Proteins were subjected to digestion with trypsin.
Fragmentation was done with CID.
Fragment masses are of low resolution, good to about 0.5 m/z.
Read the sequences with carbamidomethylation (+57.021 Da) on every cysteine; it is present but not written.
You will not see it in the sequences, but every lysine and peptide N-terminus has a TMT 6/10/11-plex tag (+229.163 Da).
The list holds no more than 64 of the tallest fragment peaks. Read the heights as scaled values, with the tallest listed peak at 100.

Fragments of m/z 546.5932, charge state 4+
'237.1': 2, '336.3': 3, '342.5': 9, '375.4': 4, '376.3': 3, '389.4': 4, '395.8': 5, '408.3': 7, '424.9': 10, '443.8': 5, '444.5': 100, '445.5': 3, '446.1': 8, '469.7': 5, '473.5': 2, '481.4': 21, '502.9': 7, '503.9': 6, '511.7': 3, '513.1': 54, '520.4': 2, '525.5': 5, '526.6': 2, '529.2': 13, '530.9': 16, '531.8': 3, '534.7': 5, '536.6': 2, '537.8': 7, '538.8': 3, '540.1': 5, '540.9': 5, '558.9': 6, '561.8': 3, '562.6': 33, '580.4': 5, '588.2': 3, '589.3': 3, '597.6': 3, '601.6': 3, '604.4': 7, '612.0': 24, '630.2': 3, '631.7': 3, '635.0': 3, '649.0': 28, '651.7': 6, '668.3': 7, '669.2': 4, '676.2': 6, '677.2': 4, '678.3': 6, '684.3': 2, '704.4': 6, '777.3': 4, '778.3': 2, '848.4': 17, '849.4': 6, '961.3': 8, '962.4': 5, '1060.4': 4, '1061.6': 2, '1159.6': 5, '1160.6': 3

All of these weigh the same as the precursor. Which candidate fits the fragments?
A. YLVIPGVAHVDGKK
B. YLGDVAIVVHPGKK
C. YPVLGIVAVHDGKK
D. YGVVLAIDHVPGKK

B fits best. How many b and y ions does each candidate match? 5 for A, 23 for B, 4 for C and 10 for D.

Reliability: 0.99
Assignments:
y4^2: 444.5
y5^2: 513.1
y6^2: 562.6
y7^2: 612.0
y8^2: 668.3
y8^3: 446.1
b4: 678.3
b5: 777.3
b6: 848.4
b6^2: 424.9
b7: 961.3
b7^2: 481.4
b8: 1060.4
b8^2: 530.9
b9: 1159.6
b10^2: 649.0
b5+i: 778.3
b6+i: 849.4
b7+i: 962.4
b8+i: 1061.6
b9+i: 1160.6